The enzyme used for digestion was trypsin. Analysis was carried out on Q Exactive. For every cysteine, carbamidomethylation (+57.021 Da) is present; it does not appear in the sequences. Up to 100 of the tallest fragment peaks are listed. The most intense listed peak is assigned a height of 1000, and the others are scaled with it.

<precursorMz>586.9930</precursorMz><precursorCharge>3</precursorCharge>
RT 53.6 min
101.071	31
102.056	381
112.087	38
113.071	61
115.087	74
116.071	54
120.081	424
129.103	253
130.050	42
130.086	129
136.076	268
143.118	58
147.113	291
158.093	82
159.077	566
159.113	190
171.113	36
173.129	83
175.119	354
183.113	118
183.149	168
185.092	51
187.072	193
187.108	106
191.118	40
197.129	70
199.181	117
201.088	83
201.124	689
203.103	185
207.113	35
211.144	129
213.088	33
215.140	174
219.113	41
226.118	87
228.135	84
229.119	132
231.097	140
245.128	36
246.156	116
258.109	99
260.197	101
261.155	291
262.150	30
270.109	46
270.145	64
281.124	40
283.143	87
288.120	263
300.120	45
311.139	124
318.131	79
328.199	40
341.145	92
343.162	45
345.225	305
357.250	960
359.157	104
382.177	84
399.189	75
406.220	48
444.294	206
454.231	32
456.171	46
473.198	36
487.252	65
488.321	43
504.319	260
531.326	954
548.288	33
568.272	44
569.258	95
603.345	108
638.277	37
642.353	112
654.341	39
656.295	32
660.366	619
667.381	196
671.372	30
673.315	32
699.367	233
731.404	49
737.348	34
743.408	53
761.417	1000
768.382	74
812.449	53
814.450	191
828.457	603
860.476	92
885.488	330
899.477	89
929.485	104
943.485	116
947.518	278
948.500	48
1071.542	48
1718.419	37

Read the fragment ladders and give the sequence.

The precursor ion at m/z 586.9930 carries charge 3+, so its neutral mass is 1757.957 Da.

y series, C-terminal residue first, counted from water plus a proton (19.018):
y1 175.119: +156.101 = R
y2 246.156: +71.037 = A
y3 345.225: +99.069 = V
y4 444.294: +99.069 = V
y5 531.326: +87.032 = S
y6 660.366: +129.040 = E
y7 761.417: +101.051 = T
y9 947.518: +186.101 = perhaps S + V (order unknown)
The last y ion falls 811.45 short of MH+, which corresponds to residues not identified by this step

Reading the b ions from the N-terminus, with a proton (1.007) as the start:
b2 228.135: +227.128 = perhaps A + R, or L/I + N, or Q + V (order unknown)
b3 343.162: +115.027 = D
b(n) 699.367: +356.205 = residues not identified by this step
b(n) 812.449: +113.082 = L/I
b(n) 899.477: +87.028 = S

b 899.477 plus y 761.417 differs from the neutral mass plus two protons by 99.08 = V

These steps get as far as [gap 227.128]D[gap 356.205]LSVTESVVAR, leaving the gaps open. I and L are not distinguished.

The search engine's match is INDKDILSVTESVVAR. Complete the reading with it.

227.128 Da is IN, whose residues add up to 227.127.
356.205 Da is KDI, whose residues add up to 356.206.
Calculated mass 1757.952 Da; observed 1757.957 Da.

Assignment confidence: 99%
Peak annotations: immonium E (102.056), immonium R-NH3 (112.087), y1-NH3 (158.093), y1 (175.119), b2 (228.135), y2 (246.156), internal TES-H2O (300.120), internal TES (318.131), y3-NH3 (328.199), b3 (343.162), y3 (345.225), y4 (444.294), b4-NH3 (454.231), internal NDKD (473.198), y5 (531.326), b5-H2O (568.272), b5-NH3 (569.258), y6-H2O (642.353), y6 (660.366), a6 (671.372), b6 (699.367), y7-H2O (743.408), y7 (761.417), b7 (812.449), b8 (899.477), y9 (947.518)
Another precursor seems to contribute: TGEAFYFPLK (2+), giving y1 (147.113), b2 (159.077), y2 (260.197), b3 (288.120), y3 (357.250), b4 (359.157), y4 (504.319), y5 (667.381), y6 (814.450), y7 (885.488)